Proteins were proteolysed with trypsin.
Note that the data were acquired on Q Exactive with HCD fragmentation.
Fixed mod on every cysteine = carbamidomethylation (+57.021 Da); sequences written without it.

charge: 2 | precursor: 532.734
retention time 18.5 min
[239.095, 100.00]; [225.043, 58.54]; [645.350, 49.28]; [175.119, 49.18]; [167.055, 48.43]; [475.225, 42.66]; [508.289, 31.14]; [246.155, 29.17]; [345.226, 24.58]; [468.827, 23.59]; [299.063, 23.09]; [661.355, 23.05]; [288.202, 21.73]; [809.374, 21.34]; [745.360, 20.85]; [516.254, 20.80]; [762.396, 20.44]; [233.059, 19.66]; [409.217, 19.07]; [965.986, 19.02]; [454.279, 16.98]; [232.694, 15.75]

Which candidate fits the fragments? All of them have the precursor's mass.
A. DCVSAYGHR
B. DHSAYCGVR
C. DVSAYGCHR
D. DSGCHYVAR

D: DSGCHYVAR.

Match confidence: confident, 99%
Peak labels:
y5: 645.350
y1: 175.119
y8^2+: 475.225
y4: 508.289
y2: 246.155
y3: 345.226